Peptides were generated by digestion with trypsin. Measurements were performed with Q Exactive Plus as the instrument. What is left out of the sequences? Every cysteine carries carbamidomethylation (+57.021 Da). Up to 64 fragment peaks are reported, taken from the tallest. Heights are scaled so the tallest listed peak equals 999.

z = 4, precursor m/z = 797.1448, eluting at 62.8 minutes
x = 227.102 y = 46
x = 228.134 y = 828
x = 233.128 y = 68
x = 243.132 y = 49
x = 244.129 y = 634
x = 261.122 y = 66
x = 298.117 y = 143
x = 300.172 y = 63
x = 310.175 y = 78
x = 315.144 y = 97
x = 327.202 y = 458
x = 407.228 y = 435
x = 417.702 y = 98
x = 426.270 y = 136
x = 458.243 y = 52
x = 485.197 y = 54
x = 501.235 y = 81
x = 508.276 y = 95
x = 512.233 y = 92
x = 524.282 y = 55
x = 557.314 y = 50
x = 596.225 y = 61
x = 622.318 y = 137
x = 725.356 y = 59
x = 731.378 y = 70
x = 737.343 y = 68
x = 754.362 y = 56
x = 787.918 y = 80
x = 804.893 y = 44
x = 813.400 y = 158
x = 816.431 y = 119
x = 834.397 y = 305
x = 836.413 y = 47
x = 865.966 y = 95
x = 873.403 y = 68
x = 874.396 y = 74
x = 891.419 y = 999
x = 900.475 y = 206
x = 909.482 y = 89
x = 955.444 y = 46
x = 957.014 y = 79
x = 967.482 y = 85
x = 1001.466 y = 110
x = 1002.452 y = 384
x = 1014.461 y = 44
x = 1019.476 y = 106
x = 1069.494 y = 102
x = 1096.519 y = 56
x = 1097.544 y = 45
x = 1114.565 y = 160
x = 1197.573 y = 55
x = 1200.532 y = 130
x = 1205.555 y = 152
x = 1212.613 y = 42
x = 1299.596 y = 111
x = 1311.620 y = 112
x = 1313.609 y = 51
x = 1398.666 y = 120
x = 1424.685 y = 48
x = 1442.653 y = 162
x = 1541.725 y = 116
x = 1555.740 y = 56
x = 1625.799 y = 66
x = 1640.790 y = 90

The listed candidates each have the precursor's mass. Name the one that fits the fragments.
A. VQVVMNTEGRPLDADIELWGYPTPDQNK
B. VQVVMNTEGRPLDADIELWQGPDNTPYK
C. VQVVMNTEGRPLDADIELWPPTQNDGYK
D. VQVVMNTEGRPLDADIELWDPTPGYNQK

Answer: B

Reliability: 0.99
Fragment ions: 891.419 y8; 228.134 b2; 327.202 b3; 407.228 y3; 1002.452 y9-NH3; 834.397 y7; 1114.565 b10; 813.400 b15^2; 1205.555 y10; 622.318 y5; 426.270 b4; 1001.466 y9-H2O; 1019.476 y9; 417.702 y7^2; 315.144 int WQ; 508.276 y4; 512.233 int PLDAD; 501.235 y9-H2O^2; 310.175 y2; 874.396 y8-NH3; 873.403 y8-H2O; 737.343 y6; 233.128 int PY-CO; 1625.799 b15; 261.122 int PY; 300.172 int LW; 458.243 int QVVM; 557.314 b5; 243.132 int IE; 1097.544 b10-NH3; 804.893 b15-NH3^2